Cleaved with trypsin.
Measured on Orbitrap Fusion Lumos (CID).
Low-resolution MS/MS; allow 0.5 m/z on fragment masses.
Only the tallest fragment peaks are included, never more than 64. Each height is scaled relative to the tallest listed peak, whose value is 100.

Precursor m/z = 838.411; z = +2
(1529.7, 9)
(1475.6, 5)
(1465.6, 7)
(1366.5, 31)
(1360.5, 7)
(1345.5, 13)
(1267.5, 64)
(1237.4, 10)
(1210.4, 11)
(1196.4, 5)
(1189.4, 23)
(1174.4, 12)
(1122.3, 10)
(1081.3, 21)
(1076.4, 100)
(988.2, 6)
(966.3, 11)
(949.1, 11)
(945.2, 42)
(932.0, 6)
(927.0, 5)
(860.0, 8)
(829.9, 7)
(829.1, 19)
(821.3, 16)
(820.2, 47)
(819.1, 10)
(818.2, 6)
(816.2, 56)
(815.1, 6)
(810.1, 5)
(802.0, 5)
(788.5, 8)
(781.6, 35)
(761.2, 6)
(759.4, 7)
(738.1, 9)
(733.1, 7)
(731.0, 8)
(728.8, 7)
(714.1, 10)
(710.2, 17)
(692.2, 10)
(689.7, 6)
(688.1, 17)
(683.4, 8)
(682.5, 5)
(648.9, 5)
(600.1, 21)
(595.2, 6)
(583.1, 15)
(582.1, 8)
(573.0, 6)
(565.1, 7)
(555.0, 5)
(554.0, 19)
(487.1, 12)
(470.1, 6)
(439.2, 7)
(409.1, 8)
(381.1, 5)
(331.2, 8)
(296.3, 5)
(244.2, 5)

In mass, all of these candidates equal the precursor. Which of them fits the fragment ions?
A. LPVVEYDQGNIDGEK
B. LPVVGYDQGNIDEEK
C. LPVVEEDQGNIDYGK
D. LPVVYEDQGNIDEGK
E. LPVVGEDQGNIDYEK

The answer is E, LPVVGEDQGNIDYEK. Per candidate, the matched b and y ions number 10 for A, 10 for B, 10 for C, 10 for D and 17 for E.

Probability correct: 0.99
Labelled peaks:
439.2,y3 +YEK
554.0,y4 +D
966.3,y8
1081.3,y9 +D
1210.4,y10 +E
1267.5,y11 +G
1366.5,y12 +V
1465.6,y13 +V
781.6,y14^2+ +P
409.1,b4
595.2,b6 +GE
710.2,b7 +D
1237.4,b12
1529.7,b14 +YE
692.2,b7-H2O
381.1,a4
820.2,b8-H2O or y7-H2O
829.1,prec-H2O^2+
555.0,y4 13C